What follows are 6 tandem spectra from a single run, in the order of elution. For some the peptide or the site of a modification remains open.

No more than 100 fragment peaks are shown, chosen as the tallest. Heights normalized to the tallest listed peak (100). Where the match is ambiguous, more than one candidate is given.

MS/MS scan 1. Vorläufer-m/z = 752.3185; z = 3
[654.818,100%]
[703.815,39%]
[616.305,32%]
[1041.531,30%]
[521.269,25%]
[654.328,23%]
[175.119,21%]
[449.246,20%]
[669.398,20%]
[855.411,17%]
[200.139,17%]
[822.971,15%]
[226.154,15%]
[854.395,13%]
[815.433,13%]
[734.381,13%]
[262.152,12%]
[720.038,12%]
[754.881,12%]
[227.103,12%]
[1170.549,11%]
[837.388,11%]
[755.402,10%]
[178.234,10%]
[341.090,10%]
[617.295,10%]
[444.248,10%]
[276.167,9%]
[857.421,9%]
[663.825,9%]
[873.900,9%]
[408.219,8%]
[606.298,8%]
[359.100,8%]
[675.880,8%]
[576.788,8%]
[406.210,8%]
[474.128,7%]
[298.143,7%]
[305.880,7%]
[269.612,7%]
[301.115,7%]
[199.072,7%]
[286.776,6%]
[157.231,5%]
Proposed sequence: ESC[Carbamidomethyl]DSS[Phospho]PGLAEPEAKPQESR picked at isotope +1 (0.60) or ES[Phospho]C[Carbamidomethyl]DSSPGLAEPEAKPQESR picked at isotope +1 (0.20) or ESC[Carbamidomethyl]DS[Phospho]SPGLAEPEAKPQESR picked at isotope +1 (0.10)
The doubt is over which residue is modified.
Protein's organism: Mus musculus
Peak assignments, taking the likeliest candidate: 616.305 y5+; 1041.531 y9+; 521.269 y9++; 175.119 y1+; 815.433 y7+; 262.152 y2+; 754.881 y14++; 408.219 y7++; 359.100 b3-H2O+; 576.788 y10-H2O++; 474.128 b4-H2O+; 199.072 b2-H2O+

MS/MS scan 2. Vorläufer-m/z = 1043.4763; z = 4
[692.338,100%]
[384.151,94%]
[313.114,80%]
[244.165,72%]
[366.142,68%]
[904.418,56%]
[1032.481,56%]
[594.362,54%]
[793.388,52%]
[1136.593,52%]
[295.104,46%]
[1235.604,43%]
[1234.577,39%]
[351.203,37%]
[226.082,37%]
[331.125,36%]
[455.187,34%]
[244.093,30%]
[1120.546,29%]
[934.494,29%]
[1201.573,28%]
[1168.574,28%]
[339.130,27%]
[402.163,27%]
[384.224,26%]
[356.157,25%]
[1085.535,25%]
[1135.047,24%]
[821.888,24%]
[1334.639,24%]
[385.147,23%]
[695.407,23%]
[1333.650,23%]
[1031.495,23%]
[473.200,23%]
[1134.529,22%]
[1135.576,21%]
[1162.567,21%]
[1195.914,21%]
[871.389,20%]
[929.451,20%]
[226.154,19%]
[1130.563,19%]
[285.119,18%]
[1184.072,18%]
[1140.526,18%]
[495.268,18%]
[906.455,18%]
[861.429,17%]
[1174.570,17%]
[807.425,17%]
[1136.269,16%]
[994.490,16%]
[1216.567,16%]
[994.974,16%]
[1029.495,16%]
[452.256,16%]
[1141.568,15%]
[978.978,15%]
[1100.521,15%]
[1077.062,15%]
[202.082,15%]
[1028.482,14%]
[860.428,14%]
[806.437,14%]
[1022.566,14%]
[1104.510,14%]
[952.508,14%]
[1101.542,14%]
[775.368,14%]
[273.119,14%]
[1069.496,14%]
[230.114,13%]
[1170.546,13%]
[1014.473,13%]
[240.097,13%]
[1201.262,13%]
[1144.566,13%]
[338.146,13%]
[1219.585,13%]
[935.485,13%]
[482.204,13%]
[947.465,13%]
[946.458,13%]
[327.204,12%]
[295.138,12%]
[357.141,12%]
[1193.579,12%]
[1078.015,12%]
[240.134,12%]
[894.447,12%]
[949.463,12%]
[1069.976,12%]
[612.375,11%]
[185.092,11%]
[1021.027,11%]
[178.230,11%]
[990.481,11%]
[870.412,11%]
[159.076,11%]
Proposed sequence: ENSAAPS[Phospho]PGRPQSAS[Phospho]PAKEEQKSETLVNAQQTPLGT[Phospho]PK (0.35) or ENSAAPS[Phospho]PGRPQSASPAKEEQKS[Phospho]ETLVNAQQTPLGT[Phospho]PK (0.15) or ENSAAPS[Phospho]PGRPQS[Phospho]ASPAKEEQKSETLVNAQQTPLGT[Phospho]PK (0.10) or ENSAAPSPGRPQSAS[Phospho]PAKEEQKS[Phospho]ETLVNAQQTPLGT[Phospho]PK (0.05)
The doubt is over which residue is modified.
Peak assignments, taking the likeliest candidate: 692.338 y6+; 384.151 b4-H2O+; 313.114 b3-H2O+; 244.165 y2+; 904.418 y8-NH3+; 1032.481 y9-NH3+; 594.362 y6-H3PO4+; 793.388 y7+; 1234.577 y11+; 226.082 b2-H2O+; 331.125 b3+; 455.187 b5-H2O+; 244.093 b2+; 1120.546 y10+; 402.163 b4+; 384.224 y4-H3PO4+; 695.407 y7-H3PO4+; 1333.650 y12+; 1031.495 y9-H2O+; 473.200 b5+; 226.154 y2-H2O+; 1174.570 b12-H3PO4+; 1216.567 y11-H2O+; 202.082 internal NS; 1022.566 y10-H3PO4+; 775.368 y7-H2O+; 273.119 internal NSA; 230.114 internal QT; 482.204 y4+; 327.204 y3-H3PO4+; 240.134 internal AAP; 159.076 internal SA

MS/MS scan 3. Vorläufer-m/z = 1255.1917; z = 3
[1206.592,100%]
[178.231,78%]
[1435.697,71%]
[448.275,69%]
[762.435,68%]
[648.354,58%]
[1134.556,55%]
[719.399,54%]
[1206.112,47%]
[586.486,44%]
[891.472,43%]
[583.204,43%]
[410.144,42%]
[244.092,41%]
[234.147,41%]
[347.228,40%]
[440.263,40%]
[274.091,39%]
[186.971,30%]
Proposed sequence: S[Phospho]LQDDTEPEN[Deamidated]GSDISSAENEQTEADQATAAETLSK picked at isotope +1 (0.30) or S[Phospho]LQDDTEPENGSDISSAEN[Deamidated]EQTEADQATAAETLSK picked at isotope +1 (0.05) or SLQDDTEPENGS[Phospho]DISSAENEQTEADQATAAETLSK picked at isotope +2 (0.05)
Peak assignments, taking the likeliest candidate: 1435.697 y14+; 448.275 y4+; 648.354 y6+; 1134.556 y11+; 719.399 y7+; 891.472 y9+; 244.092 internal QD; 234.147 y2+; 347.228 y3+

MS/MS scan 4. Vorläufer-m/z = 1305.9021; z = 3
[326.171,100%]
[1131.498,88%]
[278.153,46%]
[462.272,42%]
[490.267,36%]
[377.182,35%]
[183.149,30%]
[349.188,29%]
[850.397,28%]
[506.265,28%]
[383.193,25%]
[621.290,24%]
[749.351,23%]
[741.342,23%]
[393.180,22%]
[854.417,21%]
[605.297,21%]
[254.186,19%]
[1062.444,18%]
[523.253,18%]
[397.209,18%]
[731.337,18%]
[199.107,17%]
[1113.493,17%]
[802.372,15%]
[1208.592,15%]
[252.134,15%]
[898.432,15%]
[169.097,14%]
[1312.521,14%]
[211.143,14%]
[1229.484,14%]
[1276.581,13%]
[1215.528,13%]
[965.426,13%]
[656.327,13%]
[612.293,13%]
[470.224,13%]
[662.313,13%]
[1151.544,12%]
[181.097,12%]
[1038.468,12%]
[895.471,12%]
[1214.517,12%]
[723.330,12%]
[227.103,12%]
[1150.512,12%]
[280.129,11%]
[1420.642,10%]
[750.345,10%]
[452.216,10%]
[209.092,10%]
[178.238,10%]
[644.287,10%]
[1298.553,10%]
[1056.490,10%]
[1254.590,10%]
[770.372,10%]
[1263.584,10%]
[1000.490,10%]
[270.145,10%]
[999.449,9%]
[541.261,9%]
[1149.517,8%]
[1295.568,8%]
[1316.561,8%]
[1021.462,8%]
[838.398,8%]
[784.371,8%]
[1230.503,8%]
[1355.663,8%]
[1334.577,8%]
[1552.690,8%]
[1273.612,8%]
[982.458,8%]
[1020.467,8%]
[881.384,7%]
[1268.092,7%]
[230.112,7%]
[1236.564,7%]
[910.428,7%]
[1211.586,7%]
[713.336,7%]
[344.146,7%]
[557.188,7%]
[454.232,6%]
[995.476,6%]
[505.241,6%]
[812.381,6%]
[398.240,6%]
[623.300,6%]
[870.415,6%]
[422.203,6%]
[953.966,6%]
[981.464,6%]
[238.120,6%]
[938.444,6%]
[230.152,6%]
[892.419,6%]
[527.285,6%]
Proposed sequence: EPAPLN[Deamidated]GS[Phospho]AAELPATKEENQTGPTTTPS[Phospho]DTQDLDMK (0.45) or EPAPLNGSAAELPATKEENQTGPTTT[Phospho]PS[Phospho]DTQDLDMK picked at isotope +1 (0.35)
Peak assignments, taking the likeliest candidate: 326.171 internal PLN[Deamidated]; 1131.498 y10-H3PO4+; 278.153 y2+; 490.267 b5-H2O+; 377.182 b4-H2O+; 850.397 y7+; 506.265 y4+; 383.193 internal PLN[Deamidated]G; 621.290 y5+; 749.351 y6+; 393.180 y3+; 605.297 b6-H2O+; 397.209 internal APLN[Deamidated]; 731.337 y6-H2O+; 199.107 a2+; 1312.521 y11-H2O+; 1229.484 y10+; 965.426 y8+; 656.327 internal PATKEE; 662.313 b7-H2O+; 227.103 b2+; 280.129 b3-H2O+; 209.092 b2-H2O+; 270.145 a3+; 1021.462 b11-H3PO4+ 13C; 1334.577 y24-NH3++; 1020.467 b11-H3PO4+; 344.146 internal DLD; 398.240 internal PATK; 623.300 b6+; 527.285 internal PATKE

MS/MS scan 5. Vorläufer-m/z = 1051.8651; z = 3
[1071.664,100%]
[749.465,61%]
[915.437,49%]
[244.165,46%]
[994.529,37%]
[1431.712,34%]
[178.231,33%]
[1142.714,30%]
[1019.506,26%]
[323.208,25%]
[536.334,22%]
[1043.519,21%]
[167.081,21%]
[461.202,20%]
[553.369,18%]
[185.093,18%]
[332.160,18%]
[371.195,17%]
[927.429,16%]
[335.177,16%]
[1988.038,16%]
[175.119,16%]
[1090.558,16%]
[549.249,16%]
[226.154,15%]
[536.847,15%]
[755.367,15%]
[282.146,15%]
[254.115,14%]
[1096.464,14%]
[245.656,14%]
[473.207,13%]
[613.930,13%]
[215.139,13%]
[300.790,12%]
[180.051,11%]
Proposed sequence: TTSVSPSAELLPDSTS[Phospho]EEVAPPKPPLPGIR picked at isotope +1 (0.15) or TTSVSPSAELLPDS[Phospho]TSEEVAPPKPPLPGIR picked at isotope +1 (0.15) or TTSVS[Phospho]PSAELLPDSTSEEVAPPKPPLPGIR picked at isotope +1 (0.10) or TTSVSPSAELLPDST[Phospho]SEEVAPPKPPLPGIR picked at isotope +1 (0.10)
The doubt is over which residue is modified.
Peak assignments, taking the likeliest candidate: 1071.664 y10+; 749.465 y7+; 1142.714 y11+; 323.208 internal PPK; 536.334 y10++; 185.093 b2-H2O+; 371.195 b4-H2O+; 175.119 y1+; 1090.558 y20++

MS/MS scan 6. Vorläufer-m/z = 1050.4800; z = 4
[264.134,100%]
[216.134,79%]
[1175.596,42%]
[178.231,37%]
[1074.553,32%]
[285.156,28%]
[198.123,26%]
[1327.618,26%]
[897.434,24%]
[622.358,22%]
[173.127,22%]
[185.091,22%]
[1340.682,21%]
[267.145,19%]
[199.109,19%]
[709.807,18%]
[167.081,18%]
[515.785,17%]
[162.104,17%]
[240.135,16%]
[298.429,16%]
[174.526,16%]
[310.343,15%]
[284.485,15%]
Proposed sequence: SKS[Phospho]PPPPEEEAKDEEEDQTLVNLDTYTSDLHFQISK picked at isotope +2 (0.45) or S[Phospho]KSPPPPEEEAKDEEEDQTLVNLDTYTSDLHFQISK picked at isotope +2 (0.10)
The doubt is over which residue is modified.
Peak assignments, taking the likeliest candidate: 216.134 b2+; 1175.596 y10+; 1074.553 y9+; 285.156 b3-H3PO4+; 198.123 b2-H2O+; 622.358 y5+; 199.109 b2-NH3+; 240.135 b5-H3PO4++

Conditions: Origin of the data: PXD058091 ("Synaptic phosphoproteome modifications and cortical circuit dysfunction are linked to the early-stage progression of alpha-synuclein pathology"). The sample analysed here came from Mus musculus. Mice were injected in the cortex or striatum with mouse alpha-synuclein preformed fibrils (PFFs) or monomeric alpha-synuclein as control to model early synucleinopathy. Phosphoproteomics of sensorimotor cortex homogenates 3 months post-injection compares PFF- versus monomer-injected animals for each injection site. The sample: strain: C57; material: sensorimotor cortex homogenate; treatment: alpha-synuclein preformed fibrils; time: 3 months post-injection; extract: phosphopeptide enrichment (PolyMAC). Digest: trypsin. Peptides were fragmented with HCD and the spectra were recorded on Orbitrap Fusion Lumos.